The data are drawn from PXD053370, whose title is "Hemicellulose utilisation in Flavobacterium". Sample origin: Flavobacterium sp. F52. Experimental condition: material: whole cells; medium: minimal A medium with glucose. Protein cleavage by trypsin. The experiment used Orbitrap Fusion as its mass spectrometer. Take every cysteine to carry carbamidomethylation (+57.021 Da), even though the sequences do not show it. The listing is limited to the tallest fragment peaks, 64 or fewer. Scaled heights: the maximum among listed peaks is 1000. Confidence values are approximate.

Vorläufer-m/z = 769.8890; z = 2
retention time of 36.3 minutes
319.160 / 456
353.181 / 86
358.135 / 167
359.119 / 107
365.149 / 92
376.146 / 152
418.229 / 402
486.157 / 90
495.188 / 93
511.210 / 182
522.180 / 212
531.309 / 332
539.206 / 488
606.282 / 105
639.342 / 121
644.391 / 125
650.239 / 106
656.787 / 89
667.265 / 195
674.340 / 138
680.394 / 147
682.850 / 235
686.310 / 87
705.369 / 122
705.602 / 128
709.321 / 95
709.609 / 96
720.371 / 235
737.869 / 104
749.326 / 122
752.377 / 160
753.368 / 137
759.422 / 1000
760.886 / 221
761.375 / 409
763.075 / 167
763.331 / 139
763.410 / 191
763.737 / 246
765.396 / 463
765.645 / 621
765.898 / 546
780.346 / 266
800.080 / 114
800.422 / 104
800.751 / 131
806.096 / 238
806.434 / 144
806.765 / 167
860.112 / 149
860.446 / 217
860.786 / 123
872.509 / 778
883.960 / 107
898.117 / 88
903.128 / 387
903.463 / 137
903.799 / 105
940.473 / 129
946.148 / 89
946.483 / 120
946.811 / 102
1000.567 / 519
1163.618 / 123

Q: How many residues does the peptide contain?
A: Length: 14 residues.

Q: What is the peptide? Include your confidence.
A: {"SSSNYQIDLLVGDK": "99%"}

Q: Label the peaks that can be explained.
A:
759.422: y7
872.509: y8
1000.567: y9
539.206: b5
319.160: y3
761.375: parent-NH3^2+
418.229: y4
531.309: y5
780.346: b7
682.850: y12^2+
760.886: parent-H2O^2+
522.180: b5-NH3
667.265: b6
511.210: a5
358.135: b4-H2O
376.146: b4
763.331: b7-NH3
674.340: y12-NH3^2+
644.391: y6
1163.618: y10
639.342: y11^2+
359.119: b4-NH3
650.239: b6-NH3

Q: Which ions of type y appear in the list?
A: y3, y4, y5, y6, y7, y8, y9, y10, y11 and y12.

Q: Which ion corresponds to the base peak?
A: You are looking at y7 at m/z 759.422, which corresponds to the last 7 residues (DLLVGDK), charge 1+.